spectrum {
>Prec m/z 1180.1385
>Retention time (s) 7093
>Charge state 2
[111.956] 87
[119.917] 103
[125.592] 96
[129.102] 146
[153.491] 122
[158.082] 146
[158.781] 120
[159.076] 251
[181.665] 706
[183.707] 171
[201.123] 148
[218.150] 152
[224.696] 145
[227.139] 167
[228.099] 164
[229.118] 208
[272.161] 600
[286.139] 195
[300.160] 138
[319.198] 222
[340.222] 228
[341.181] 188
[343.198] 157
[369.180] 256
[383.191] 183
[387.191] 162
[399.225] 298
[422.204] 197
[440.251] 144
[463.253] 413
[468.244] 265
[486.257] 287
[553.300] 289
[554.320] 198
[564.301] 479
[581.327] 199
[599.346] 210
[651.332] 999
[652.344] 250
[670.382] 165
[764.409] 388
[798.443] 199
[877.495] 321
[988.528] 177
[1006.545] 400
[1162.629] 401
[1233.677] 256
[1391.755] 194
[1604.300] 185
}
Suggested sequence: TGLVDLAQGLSAAGVEIISTGSTAK (firm)
Mods: none
Theoretical neutral mass: 2358.2642 Da
Bond coverage: 17 of 24
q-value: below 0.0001
Protein match: Bifunctional purine biosynthesis protein PurH (purH, P9WHM7)
Residues: 21-45
Precursor neutral mass: 2358.262 Da
Labelled peaks: {"y2": 218.150, "y3": 319.198, "y5": 463.253, "y6": 564.301, "y7": 651.332, "y8": 764.409, "y9": 877.495, "y10": 1006.545, "y12": 1162.629, "y13": 1233.677, "y15": 1391.755, "b2": 159.076, "b3": 272.161, "b5": 486.257, "b6": 599.346, "b7": 670.382, "b8": 798.443, "y1-H2O": 129.102, "y2-NH3": 201.123, "y10-H2O": 988.528, "b5-H2O": 468.244, "b6-H2O": 581.327, "int. DL": 229.118, "int. GVE": 286.139, "int. LSAA": 343.198, "int. VDLA": 399.225}

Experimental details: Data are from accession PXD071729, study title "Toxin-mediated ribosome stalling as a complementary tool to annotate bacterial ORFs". The biological material was derived from Mycobacterium tuberculosis H37Rv. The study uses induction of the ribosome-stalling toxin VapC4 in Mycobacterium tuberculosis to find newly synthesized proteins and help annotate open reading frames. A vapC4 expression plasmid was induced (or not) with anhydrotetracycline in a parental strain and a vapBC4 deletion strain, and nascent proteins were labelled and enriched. The digesting enzyme was trypsin. Spectra were acquired on Orbitrap Eclipse.